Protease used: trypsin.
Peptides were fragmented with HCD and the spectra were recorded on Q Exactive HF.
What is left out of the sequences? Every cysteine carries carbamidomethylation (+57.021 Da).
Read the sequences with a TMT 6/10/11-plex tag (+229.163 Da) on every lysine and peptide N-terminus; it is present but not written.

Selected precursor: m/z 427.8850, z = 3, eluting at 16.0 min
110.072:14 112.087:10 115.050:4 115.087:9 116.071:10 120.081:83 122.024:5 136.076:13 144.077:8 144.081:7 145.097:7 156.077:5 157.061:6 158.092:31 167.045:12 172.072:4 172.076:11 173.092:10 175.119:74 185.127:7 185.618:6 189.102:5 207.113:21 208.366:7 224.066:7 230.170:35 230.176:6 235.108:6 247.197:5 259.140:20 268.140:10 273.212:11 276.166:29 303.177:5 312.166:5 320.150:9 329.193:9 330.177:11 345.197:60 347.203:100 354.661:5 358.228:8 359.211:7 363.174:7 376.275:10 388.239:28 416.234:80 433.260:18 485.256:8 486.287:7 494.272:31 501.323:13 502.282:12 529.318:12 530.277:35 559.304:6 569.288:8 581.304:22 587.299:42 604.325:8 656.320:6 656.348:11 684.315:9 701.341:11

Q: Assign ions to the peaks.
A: y(1) +R = 175.119; y(2) +T = 276.166; y(3) +A = 347.203; y(4) +F = 494.272; y(5) +S = 581.304; b(1) +D = 345.197; b(2) +A = 416.234; b(3) +N = 530.277; b(4) +G = 587.299; b(5) +N = 701.341; y(1)-NH3 = 158.092; y(2)-NH3 = 259.140; y(3)-H2O = 329.193; y(3)-NH3 = 330.177; b(4)-H2O = 569.288; b(5)-NH3 = 684.315; a(2) = 388.239; a(3) = 502.282; a(4) = 559.304; int(NG-CO) = 144.077; int(AT-CO) = 145.097; int(NG) = 172.072; int(AT) = 173.092; int(SF-CO) = 207.113; int(SF) = 235.108; imm R-NH3 = 112.087; imm F = 120.081; intact tag = 230.170

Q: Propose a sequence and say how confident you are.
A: DANGNSFATR [99%]

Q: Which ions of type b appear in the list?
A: b1, b2, b3, b4 and b5.

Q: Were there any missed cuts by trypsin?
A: No site was missed.

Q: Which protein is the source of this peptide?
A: Small ribosomal subunit protein eS4, X isoform (RPS4X, P62701), residues 212 to 221; the same sequence is also encoded elsewhere (other genes: 2).